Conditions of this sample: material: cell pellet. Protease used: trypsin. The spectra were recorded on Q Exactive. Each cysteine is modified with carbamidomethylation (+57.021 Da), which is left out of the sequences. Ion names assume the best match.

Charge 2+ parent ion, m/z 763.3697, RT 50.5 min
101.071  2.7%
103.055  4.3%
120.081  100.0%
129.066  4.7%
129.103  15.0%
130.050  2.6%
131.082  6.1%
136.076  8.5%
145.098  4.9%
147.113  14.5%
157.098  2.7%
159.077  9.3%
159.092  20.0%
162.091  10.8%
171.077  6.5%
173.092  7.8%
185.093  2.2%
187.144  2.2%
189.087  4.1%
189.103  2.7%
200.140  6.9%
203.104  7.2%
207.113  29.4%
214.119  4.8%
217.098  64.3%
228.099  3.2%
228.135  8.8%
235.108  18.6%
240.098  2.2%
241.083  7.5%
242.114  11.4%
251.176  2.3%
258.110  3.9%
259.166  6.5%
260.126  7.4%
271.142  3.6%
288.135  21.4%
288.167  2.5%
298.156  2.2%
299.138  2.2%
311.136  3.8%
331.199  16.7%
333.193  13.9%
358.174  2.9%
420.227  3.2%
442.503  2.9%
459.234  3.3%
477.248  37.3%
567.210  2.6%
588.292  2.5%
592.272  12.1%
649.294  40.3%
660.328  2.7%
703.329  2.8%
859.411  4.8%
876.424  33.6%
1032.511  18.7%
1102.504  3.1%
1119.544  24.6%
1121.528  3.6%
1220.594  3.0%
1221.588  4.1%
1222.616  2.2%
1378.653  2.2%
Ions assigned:
ion	m/z
imm F	120.081
y1-H2O	129.103
internal-SA-CO	131.082
internal-AT-CO	145.098
y1	147.113
internal-GV	157.098
internal-SA	159.077
imm W	159.092
internal-TS-H2O	171.077
internal-AT	173.092
internal-TS	189.087
internal-NL-CO	200.140
a2	207.113
internal-VN	214.119
b2-H2O	217.098
internal-NL	228.135
b2	235.108
internal-SAT-H2O	242.114
internal-SAT	260.126
internal-GVN	271.142
b3-H2O	288.135
y2	333.193
internal-SGVN	358.174
y3	420.227
y4-H2O	459.234
y4	477.248
y5	592.272
y6	649.294
y8	876.424
y10	1032.511
y11	1119.544
y12	1220.594
y12 isotope	1221.588
y14	1378.653
Proposed peptide: FSATSGVNLGN(+0.98)GSWK, 99%
PTMs: deamidation on N11
Calculated monoisotopic mass: 1524.7209 Da
Mass error: +2.6 ppm
Protein match: META domain-containing protein (FUT82_14240, A0A0B7GWS9)
Location: 79-93
Observed mass: 1524.725 Da